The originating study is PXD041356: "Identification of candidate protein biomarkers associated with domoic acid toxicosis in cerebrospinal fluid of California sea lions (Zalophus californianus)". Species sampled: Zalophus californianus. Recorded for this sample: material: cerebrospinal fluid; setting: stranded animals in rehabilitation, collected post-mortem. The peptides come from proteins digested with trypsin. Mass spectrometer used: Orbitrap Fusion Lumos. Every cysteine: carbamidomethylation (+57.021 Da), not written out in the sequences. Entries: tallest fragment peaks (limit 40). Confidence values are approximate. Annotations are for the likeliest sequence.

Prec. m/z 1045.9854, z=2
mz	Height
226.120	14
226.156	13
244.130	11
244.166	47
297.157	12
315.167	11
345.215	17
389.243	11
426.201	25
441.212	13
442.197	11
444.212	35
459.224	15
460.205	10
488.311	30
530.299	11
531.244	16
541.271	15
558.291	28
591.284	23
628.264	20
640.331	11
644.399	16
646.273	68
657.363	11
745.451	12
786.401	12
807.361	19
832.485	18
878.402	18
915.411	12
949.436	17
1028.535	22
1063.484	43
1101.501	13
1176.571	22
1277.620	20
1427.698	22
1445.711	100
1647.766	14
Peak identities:
- 1445.711: y14
- 646.273: b6
- 244.166: y2
- 1063.484: y10
- 444.212: b4
- 426.201: b4-18
- 591.284: y5
- 1427.698: y14-18
- 1176.571: y11
- 1277.620: y12
- 628.264: b6-18
- 807.361: y7
- 878.402: y8
- 949.436: y9
- 345.215: y3
- 531.244: b5
- 1647.766: y16
- 226.156: y2-18
- 297.157: b3-18
- 915.411: b9
- 315.167: b3
- 244.130: int DK
- 460.205: int DKES
Call: ADKESDPATINAATDMDTPK
Confidence: 0.99
Modified residues: none | Calculated mass: 2089.9474 Da | Precursor error: +4.2 ppm | Intensity explained: 70% | From protein: Tenascin (TNC, A0A6P9EX31) | Protein positions: 970-989 | Species: Zalophus californianus | Neutral mass: 2089.956 Da